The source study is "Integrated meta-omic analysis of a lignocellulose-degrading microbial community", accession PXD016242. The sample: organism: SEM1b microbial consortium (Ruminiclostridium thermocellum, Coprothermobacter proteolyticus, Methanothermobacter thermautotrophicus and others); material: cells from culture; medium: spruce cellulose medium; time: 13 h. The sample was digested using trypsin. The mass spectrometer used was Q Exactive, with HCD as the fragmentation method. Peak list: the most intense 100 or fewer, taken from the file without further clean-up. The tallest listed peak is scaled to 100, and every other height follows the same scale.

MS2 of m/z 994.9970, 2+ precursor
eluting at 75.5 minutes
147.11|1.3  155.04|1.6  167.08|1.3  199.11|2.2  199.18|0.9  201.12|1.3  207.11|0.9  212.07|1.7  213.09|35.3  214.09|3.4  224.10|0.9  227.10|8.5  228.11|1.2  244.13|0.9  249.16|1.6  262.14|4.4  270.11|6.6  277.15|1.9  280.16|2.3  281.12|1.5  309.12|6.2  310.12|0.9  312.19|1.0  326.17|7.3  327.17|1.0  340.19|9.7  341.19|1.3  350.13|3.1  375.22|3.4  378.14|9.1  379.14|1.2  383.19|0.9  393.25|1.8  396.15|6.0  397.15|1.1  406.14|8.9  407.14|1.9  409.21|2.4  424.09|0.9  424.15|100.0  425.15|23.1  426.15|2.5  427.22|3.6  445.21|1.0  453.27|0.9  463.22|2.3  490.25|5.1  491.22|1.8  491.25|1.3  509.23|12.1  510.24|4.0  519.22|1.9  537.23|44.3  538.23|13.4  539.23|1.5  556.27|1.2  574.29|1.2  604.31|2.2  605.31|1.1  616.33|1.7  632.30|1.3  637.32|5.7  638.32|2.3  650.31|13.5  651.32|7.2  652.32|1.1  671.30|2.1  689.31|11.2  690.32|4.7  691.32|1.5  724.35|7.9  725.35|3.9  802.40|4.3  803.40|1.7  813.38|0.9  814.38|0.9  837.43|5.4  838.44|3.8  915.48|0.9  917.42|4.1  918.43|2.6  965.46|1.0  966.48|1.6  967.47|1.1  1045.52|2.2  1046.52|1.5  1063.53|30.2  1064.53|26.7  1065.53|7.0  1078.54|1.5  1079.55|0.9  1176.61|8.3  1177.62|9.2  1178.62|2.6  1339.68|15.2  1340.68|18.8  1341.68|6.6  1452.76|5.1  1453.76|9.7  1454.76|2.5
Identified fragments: y1+ 147.11, b2+ 155.04, int(PE-CO) 199.11, int(LS) 201.12, b3+ 212.07, int(PD) 213.09, int(PD) isotope 214.09, int(PE) 227.10, int(PE) isotope 228.11, y2-H2O+ 244.13, int(IY-CO) 249.16, y2+ 262.14, int(GPD) 270.11, int(IY) 277.15, a4+ 281.12, b4+ 309.12, b4+ isotope 310.12, int(PDL) 326.17, int(PDL) isotope 327.17, int(LPE) 340.19, int(LPE) isotope 341.19, int(SFD) 350.13, y3+ 375.22, int(GPDL) 383.19, a5+ 396.15, a5+ isotope 397.15, b5-H2O+ 406.14, b5-H2O+ isotope 407.14, b5+ 424.15, b5+ isotope 425.15, b5+ 2nd isotope 426.15, int(PELS) 427.22, int(LPEL) 453.27, int(LSFD) 463.22, y4+ 490.25, y4+ isotope 491.25, a6+ 509.23, a6+ isotope 510.24, b6-H2O+ 519.22, b6+ 537.23, b6+ isotope 538.23, b6+ 2nd isotope 539.23, int(PELSF) 574.29, b7-H2O+ 632.30, y5+ 637.32, y5+ isotope 638.32, b7+ 650.31, b7+ isotope 651.32, b7+ 2nd isotope 652.32, int(PELSFD) 689.31, int(PELSFD) isotope 690.32, int(PELSFD) 2nd isotope 691.32, y6+ 724.35, y6+ isotope 725.35, b8+ 813.38, y7+ 837.43, y7+ isotope 838.44, y8+ 966.48, y8+ isotope 967.47, y9-H2O+ 1045.52, y9-H2O+ isotope 1046.52, y9+ 1063.53, y9+ isotope 1064.53, y9+ 2nd isotope 1065.53, y10+ 1176.61, y10+ isotope 1177.62, y10+ 2nd isotope 1178.62, y11+ 1339.68, y11+ isotope 1340.68, y11+ 2nd isotope 1341.68, y12+ 1452.76
Call: GN[-17.0265]GPDLIYLPELSFDIDK
ID confidence: 0.70